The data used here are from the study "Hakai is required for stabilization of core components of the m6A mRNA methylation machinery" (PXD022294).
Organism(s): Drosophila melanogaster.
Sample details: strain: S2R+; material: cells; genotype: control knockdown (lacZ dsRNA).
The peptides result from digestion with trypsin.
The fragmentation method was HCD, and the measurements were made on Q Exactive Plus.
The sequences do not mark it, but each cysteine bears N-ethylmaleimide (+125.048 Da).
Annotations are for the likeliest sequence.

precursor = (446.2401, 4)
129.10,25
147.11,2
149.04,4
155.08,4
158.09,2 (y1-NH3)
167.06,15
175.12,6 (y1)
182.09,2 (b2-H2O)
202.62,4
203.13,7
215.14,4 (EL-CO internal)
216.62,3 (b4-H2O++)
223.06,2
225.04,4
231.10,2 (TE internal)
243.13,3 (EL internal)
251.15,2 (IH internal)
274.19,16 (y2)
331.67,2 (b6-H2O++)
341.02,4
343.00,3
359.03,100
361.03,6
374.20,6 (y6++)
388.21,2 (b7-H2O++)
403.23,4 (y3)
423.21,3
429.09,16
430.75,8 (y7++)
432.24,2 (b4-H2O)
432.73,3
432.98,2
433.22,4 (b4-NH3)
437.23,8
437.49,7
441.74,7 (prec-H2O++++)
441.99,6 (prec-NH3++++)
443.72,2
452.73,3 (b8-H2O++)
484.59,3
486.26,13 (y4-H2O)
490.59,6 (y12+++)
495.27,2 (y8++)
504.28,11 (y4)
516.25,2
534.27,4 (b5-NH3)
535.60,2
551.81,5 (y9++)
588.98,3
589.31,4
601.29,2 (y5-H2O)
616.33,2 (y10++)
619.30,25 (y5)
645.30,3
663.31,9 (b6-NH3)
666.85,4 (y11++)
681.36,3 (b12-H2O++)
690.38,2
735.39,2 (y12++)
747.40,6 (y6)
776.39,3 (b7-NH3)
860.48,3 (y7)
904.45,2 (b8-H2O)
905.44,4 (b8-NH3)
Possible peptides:
1. QAIHTELELKDTEVR: confident
Modifications: none; Monoisotopic mass: 1780.9319 Da; Mass error: -0.4 ppm; Backbone bonds with an ion: 12 of 14; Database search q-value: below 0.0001; Organism: Drosophila melanogaster; Stretches of unproven order: Q1-I3